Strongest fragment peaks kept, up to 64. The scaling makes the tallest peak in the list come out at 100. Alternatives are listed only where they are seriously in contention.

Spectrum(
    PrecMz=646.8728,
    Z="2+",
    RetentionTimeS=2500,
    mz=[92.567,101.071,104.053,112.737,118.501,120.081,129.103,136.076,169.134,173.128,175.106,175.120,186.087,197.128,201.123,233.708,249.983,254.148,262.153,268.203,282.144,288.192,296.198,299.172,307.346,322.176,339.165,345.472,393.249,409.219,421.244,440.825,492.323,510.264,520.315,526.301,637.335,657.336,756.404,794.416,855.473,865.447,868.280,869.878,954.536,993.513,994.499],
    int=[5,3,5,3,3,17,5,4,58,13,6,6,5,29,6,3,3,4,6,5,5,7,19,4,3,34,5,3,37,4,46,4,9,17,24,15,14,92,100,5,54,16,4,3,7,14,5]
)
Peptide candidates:
- QLPVVVFTFSR	0.99
Mods: none | Chemical formula: C62H97N15O15 | Monoisotopic mass: 1291.7289 Da | Intensity explained: 72% | Bond coverage: 9 of 10 | Protein's organism: Homo sapiens | Measured neutral mass: 1291.731 Da | Order not fixed by the main ion series: Q1-L2
Matched peaks:
175.120  y1
262.153  y2
409.219  y3
510.264  y4
657.336  y5
756.404  y6
855.473  y7
954.536  y8
526.301  y9(2+)
322.176  b3-NH3
421.244  b4-NH3
520.315  b5-NH3
101.071  a1
169.134  int. PV-CO
197.128  int. PV
296.198  int. PVV
120.081  immonium F

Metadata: The origin of the sample is Homo sapiens. The sample: run type: fraction series; strain: Hep3B; material: cells; health: hepatocellular carcinoma; method: Q Exactive, data-dependent LC-MS/MS; fraction: fraction 21. Fragmentation was done with HCD.